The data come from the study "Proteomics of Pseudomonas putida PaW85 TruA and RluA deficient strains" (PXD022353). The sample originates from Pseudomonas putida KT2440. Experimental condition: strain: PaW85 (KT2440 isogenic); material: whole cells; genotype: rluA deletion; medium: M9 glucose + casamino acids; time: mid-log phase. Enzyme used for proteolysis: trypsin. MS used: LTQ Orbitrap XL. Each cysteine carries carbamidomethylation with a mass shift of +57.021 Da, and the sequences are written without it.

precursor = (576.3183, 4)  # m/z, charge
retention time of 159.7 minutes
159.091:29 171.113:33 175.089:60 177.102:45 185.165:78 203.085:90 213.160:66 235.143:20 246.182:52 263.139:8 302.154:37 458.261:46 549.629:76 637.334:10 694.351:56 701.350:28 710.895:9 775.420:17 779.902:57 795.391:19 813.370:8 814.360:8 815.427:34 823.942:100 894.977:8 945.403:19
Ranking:
#1 AMVLVAAPEGIEVVEKAHPDVK: 90%
Modifications: none; Chemical formula: C103H172N26O31S; Calculated mass: 2301.2403 Da; Precursor mass error: +1.7 ppm; Intensity explained: 70%; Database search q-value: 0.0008; Protein: Uracil phosphoribosyltransferase (upp, Q88PV2); Species: Pseudomonas putida; Measured neutral mass: 2301.244 Da; Order taken from the database: A1-M2, L4-V5, G10-H18, P19-D20, V21-K22
Interpreted peaks: 246.182 [y2], 458.261 [y4], 710.895 [y13²⁺], 775.420 [y14²⁺], 823.942 [y15²⁺], 549.629 [y15³⁺], 894.977 [y17²⁺], 203.085 [b2], 302.154 [b3], 815.427 [y15-NH3²⁺], 175.089 [a2], 171.113 [internal VA], 185.165 [internal VL-CO], 213.160 [internal VL]